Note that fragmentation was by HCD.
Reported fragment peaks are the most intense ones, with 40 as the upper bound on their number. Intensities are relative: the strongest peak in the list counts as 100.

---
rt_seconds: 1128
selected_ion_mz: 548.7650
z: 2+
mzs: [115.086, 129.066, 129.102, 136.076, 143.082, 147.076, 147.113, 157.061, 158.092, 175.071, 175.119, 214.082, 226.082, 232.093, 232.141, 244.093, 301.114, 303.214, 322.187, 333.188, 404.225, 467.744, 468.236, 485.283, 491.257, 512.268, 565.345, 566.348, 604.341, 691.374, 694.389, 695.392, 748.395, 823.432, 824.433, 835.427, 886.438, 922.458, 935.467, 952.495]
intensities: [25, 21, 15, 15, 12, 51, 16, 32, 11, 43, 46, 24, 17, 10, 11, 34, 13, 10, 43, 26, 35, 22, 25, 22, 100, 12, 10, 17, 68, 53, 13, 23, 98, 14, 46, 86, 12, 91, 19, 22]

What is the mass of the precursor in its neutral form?
The m/z less the proton mass (1.00728), all multiplied by 2, is 1095.515 Da.

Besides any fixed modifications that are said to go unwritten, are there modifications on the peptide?
Nope.

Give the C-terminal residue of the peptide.
Arginine, i.e. R.

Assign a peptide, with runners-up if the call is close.
SSSSGSLSATGR (0.99)

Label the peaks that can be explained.
a2 at 147.076, b2-18 at 157.061, y1-17 at 158.092, b2 at 175.071, y1 at 175.119, internal-SSG-18 at 214.082, internal-SSG at 232.093, y2 at 232.141, b3-18 at 244.093, y3 at 333.188, y4 at 404.225, y5 at 491.257, y6 at 604.341, y7 at 691.374, y8 at 748.395, y9 at 835.427, y10 at 922.458